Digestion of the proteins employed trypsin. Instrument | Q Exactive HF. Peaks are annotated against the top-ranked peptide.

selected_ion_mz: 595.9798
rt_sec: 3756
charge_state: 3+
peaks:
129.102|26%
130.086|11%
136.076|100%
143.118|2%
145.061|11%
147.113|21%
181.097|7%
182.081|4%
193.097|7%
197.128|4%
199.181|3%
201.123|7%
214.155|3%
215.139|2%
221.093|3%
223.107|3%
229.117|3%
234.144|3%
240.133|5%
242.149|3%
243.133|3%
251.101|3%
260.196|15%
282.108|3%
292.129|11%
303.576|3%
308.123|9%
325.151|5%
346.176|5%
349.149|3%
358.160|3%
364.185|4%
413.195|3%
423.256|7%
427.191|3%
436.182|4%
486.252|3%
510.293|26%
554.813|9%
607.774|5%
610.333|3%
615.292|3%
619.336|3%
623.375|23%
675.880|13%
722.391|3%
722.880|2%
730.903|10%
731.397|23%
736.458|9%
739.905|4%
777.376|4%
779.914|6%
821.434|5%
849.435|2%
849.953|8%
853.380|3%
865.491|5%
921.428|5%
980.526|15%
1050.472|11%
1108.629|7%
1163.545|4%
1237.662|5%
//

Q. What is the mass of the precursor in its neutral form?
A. 1784.918 Da, calculated as (m/z − 1.00728) × 3.

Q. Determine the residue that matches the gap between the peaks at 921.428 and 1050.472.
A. Spacing 129.044 -> glutamate (E), residue mass 129.043.

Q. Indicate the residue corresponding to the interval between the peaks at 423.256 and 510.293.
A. The peaks are 87.037 apart, matching serine (S) with residue mass 87.032.

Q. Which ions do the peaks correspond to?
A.
m/z 147.113: y1 +K
m/z 260.196: y2 +I
m/z 423.256: y3 +Y
m/z 510.293: y4 +S
m/z 623.375: y5 +L
m/z 736.458: y6 +L
m/z 865.491: y7 +E
m/z 980.526: y8 +D
m/z 1108.629: y9 +K
m/z 554.813: y9++
m/z 1237.662: y10 +E
m/z 619.336: y10++
m/z 675.880: y11++ +L
m/z 739.905: y12++ +Q
m/z 821.434: y13++ +Y
m/z 849.953: y14++ +G
m/z 145.061: b2 +SG
m/z 308.123: b3 +Y
m/z 436.182: b4 +Q
m/z 921.428: b8
m/z 1050.472: b9 +E
m/z 1163.545: b10 +L
m/z 129.102: y1-H2O
m/z 130.086: y1-NH3
m/z 610.333: y10-H2O++
m/z 730.903: y12-H2O++
m/z 731.397: y12-NH3++
m/z 193.097: internal-GY-CO
m/z 201.123: internal-LS
m/z 214.155: internal-QL-CO
m/z 215.139: internal-LE-CO
m/z 221.093: internal-GY
m/z 223.107: internal-SY-CO
m/z 242.149: internal-QL
m/z 243.133: internal-LE
m/z 251.101: internal-SY
m/z 292.129: internal-YQ
m/z 346.176: internal-LSY-H2O
m/z 349.149: internal-GYQ
m/z 358.160: internal-DEL
m/z 364.185: internal-LSY
m/z 486.252: internal-LEKD
m/z 136.076: immonium Y

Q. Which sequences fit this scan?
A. SGYQLEKDELLSYIK
How sure: 0.99

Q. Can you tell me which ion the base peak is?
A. Ion immonium Y is the peak at m/z 136.076: the immonium ion of tyrosine.

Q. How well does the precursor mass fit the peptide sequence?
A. Theoretical m/z = 595.9805, thus error = -1.2 ppm.

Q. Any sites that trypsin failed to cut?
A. 1 in total, after K7.